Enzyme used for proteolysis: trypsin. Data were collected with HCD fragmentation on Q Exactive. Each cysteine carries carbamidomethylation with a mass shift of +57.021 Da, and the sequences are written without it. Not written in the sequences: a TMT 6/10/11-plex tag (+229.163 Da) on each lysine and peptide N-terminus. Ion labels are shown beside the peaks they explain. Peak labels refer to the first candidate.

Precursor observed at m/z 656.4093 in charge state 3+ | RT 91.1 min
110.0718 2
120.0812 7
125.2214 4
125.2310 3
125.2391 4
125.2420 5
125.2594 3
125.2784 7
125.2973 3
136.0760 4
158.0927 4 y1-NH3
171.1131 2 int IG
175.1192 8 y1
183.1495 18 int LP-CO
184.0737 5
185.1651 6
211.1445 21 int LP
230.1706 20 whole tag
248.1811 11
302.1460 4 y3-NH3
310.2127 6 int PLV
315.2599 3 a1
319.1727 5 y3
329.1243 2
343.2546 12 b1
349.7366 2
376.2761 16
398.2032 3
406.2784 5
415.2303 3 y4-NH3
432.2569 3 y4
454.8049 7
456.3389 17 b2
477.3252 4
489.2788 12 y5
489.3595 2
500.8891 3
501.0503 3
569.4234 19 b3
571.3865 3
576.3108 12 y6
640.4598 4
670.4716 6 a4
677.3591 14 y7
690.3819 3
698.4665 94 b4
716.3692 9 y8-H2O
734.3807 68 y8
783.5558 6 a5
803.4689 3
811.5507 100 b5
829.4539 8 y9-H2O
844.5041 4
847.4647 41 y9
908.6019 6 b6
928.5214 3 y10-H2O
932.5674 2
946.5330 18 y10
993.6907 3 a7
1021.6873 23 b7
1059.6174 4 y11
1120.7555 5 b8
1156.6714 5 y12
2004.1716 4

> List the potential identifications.
LILELPLVIGTSGLGSR, secure, 99%

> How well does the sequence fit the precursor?
m/z (calc) = 656.4083; error = +1.6 ppm.

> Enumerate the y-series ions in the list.
y1, y3, y4, y5, y6, y7, y8, y9, y10, y11 and y12.

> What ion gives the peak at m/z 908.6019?
The ion at m/z 908.6019 is b6, corresponding to the first 6 residues (LILELP), charge 1+.